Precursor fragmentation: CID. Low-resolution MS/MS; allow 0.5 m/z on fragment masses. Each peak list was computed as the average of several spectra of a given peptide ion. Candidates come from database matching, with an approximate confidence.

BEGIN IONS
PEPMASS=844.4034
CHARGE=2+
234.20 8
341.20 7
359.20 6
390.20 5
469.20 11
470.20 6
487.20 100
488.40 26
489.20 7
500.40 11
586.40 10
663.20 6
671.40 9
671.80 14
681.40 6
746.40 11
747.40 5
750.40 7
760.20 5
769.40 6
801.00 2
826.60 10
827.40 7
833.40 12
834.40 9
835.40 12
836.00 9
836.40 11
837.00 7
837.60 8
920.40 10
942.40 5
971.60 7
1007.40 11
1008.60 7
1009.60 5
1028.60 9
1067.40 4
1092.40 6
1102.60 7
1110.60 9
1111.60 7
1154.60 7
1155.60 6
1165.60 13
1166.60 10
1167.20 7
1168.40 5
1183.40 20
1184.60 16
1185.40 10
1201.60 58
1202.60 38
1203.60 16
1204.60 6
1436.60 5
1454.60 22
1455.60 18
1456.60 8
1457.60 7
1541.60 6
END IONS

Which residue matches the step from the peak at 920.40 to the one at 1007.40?
Here the gap is 87.00, a match for serine (S) with its residue mass of 87.03.

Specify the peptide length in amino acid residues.
It has 16 residues.

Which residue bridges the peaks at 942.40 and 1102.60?
gap=160.20; residue=cysteine (C) with carbamidomethylation; residue mass=160.03

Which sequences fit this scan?
- AVSEFFSSSC[+57.0215]VPGVSK (confidence 99%)

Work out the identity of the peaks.
* 234.20 = y2
* 359.20 = a4
* 390.20 = y4
* 469.20 = y5-H2O
* 487.20 = y5
* 488.40 = y5 13C
* 586.40 = y6
* 663.20 = b6-H2O
* 681.40 = b6
* 746.40 = y7
* 747.40 = y7 13C
* 833.40 = y8
* 834.40 = y8 13C
* 835.40 = p-H2O(2+)
* 920.40 = y9
* 942.40 = b9
* 1007.40 = y10
* 1008.60 = y10 13C
* 1102.60 = b10
* 1154.60 = y11
* 1155.60 = y11 13C
* 1183.40 = b11-H2O
* 1184.60 = b11-H2O 13C
* 1201.60 = b11
* 1202.60 = b11 13C
* 1436.60 = b14-H2O
* 1454.60 = b14
* 1455.60 = b14 13C
* 1541.60 = b15